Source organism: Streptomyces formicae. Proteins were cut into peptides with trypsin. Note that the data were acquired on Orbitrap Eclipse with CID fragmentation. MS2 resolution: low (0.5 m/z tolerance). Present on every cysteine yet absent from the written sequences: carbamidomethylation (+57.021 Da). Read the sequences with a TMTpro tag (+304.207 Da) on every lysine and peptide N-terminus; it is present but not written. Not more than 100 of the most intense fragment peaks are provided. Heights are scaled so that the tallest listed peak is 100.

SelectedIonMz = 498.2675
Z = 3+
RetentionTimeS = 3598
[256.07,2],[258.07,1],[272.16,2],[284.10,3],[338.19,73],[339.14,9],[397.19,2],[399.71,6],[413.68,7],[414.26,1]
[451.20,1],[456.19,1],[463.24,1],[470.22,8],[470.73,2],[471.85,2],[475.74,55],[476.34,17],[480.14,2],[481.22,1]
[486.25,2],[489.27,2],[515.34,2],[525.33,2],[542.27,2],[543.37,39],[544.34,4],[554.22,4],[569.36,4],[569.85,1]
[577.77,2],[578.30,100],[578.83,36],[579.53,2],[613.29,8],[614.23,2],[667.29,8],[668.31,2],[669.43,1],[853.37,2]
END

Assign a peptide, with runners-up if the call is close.
THPWLTDYR (very high, 99%)

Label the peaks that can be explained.
338.19 [y2], 413.68 [b4++], 470.22 [b5++], 475.74 [y7++], 515.34 [a2], 525.33 [b2-H2O], 543.37 [b2], 554.22 [y4], 569.36 [b7-H2O++], 578.30 [b7++], 667.29 [y5], 668.31 [y5 13C]

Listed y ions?
y2, y4, y5 and y7.

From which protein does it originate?
Malonyl CoA-acyl carrier protein transacylase (KY5_7335, A0A291QLL4), residues 5500 to 5508.

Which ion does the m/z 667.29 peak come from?
That peak, m/z 667.29, is y5: the last 5 residues (LTDYR), charge 1+.